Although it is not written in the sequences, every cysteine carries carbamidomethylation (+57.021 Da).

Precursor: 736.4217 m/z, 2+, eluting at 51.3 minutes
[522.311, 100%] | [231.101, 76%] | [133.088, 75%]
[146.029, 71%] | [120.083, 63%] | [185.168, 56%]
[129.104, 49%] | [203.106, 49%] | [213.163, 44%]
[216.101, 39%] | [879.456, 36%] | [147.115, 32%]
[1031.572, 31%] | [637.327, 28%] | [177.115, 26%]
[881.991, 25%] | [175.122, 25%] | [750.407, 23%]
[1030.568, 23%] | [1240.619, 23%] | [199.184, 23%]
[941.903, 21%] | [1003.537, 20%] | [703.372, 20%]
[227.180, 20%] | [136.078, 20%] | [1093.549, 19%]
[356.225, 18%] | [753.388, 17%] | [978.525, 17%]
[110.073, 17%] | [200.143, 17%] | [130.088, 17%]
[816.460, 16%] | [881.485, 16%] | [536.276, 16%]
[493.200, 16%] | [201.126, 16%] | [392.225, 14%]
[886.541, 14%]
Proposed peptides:
1. LLEIHITEFQTK, probability 0.90
Mods: none; Chemical formula: C68H110N16O20; Theoretical neutral mass: 1470.8082 Da; Matched intensity: 22%; From protein: Pantothenate kinase (coaA, A0A1D2KVT5); Position in protein: 55-66; Residues whose order the peaks leave open: H5-I6, T7-T11
Marked peaks: 110.073 is imm H | 120.083 is imm F | 129.104 is y1-H2O | 130.088 is y1-NH3 | 147.115 is y1 | 199.184 is a2 | 227.180 is b2 | 356.225 is b3 | 753.388 is y6 | 1003.537 is y8

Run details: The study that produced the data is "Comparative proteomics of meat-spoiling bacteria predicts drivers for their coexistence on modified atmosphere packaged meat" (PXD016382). The sample: material: bacterial cells; medium: meat simulation medium; time: exponential growth phase. Peptides were produced with trypsin as the protease. Peptides were fragmented with HCD and the spectra were recorded on Q Exactive HF-X.